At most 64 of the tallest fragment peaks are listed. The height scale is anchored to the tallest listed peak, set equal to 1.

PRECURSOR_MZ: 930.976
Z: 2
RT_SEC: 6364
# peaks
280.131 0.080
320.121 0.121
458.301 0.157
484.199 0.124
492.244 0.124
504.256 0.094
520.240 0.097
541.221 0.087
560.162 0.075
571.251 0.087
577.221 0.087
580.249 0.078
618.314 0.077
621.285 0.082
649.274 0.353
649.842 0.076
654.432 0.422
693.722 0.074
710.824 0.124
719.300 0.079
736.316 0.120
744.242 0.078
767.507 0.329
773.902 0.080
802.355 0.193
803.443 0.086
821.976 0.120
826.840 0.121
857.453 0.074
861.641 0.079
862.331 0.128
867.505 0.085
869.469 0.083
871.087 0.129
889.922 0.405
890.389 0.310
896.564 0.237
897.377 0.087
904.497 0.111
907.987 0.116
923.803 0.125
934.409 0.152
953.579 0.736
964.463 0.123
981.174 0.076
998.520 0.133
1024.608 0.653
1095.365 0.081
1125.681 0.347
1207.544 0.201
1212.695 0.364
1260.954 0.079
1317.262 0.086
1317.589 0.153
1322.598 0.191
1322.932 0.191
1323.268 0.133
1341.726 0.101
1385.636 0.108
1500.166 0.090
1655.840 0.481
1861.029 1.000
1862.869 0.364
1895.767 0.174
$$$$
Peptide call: SDFGLESTAGEIPVVAIR
Probability: 99%
PTMs: none
Theoretical neutral mass: 1859.9629 Da
Intensity explained: 41%
Cleavages seen: 9 of 17
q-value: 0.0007
From protein: Protein disulfide-isomerase A3 (PDIA3, P30101)
Organism: Homo sapiens
Neutral mass: 1859.937 Da
Peptide ends: one end was not made by the enzyme
Stretches of unproven order: S1-L5, P13-V14, V15-R18
Peak annotations: 458.301: y4; 492.244: a5; 520.240: b5; 621.285: a6; 649.274: b6; 654.432: y6; 736.316: b7; 767.507: y7; 890.389: b9-H2O; 896.564: y8; 953.579: y9; 1024.608: y10; 1125.681: y11; 1207.544: b12; 1212.695: y12; 1341.726: y13; 1385.636: b14-H2O

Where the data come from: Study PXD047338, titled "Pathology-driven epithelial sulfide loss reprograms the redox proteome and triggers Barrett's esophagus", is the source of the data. The biological source of the sample is Homo sapiens. The sample: material: esophageal biopsy. The digest was prepared with trypsin. Which instrument? timsTOF Pro 2.